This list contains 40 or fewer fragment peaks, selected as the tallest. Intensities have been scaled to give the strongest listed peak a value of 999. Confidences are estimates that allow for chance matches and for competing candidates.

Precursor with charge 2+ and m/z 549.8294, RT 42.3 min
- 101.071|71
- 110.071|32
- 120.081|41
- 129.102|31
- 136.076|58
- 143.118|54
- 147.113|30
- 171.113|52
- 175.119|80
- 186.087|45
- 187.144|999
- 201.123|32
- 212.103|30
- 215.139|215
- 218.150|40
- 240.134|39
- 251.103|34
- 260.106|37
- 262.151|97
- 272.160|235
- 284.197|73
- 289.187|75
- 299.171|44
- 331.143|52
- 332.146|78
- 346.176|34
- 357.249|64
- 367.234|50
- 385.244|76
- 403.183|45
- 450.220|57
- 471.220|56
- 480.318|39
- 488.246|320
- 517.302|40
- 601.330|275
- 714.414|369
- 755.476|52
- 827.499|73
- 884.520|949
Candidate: TIGLLLPESR
Reliability: 0.99
Molecular formula: C49H87N13O15
Precursor mass error: -0.2 ppm
Intensity explained: 80%
Precursor neutral mass: 1097.644 Da
Residues the ladder does not order: T1-I2, P7-E8
Assignments: IG-28 internal at 143.12, IG internal at 171.11, y1 at 175.12, a2 at 187.14, b2 at 215.14, y2 at 262.15, b3 at 272.16, IGL internal at 284.20, a4 at 357.25, b4-18 at 367.23, b4 at 385.24, y4-17 at 471.22, b5-18 at 480.32, y4 at 488.25, y5 at 601.33, y6 at 714.41, y7 at 827.50, y8 at 884.52

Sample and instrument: Proteins were proteolysed with trypsin. Data were collected with HCD fragmentation on Orbitrap Exploris 480.